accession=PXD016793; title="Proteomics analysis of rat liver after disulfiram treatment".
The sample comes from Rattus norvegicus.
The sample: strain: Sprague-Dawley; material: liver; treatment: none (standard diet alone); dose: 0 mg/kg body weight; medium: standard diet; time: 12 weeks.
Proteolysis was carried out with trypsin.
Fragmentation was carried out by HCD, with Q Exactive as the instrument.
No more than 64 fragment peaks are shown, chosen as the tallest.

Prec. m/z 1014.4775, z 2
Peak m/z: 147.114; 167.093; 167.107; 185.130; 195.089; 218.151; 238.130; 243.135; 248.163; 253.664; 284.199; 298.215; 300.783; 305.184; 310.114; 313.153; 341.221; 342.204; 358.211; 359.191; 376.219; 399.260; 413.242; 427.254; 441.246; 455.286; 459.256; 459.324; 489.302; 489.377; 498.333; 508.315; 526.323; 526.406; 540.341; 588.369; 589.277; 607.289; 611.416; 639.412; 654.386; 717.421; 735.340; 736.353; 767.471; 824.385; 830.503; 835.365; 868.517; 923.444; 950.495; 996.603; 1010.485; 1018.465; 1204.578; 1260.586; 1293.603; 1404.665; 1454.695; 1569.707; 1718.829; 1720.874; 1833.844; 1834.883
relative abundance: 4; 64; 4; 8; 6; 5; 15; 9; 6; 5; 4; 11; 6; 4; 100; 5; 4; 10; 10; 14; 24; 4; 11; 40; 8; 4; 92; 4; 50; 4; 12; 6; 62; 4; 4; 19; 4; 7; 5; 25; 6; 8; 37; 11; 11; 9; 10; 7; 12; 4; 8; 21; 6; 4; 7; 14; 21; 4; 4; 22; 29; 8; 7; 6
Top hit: H(+57.02)DPSLQPWSVSYDPGSAK - 0.65 or (+57.02)-HDPSLQPWSVSYDPGSAK - 0.25
Positional isomers that this scan does not fully resolve.
From protein: Carbonic anhydrase 3 (Ca3, P14141); Organism: Rattus norvegicus; Neutral mass: 2026.940 Da
What each peak is under the best match:
ion	m/z
y1	147.11
a1	167.09
y2	218.15
y3	305.18
b2	310.11
int. PGSA	313.15
y5-H2O	441.25
y5	459.26
b5-H2O	589.28
b5	607.29
b6	735.34
y8	824.39
y9	923.44
y10	1010.49
b8	1018.47
b10	1204.58
y12	1293.60
y13-NH3	1404.67
b12	1454.70
b13	1569.71
y16	1718.83
y17	1833.84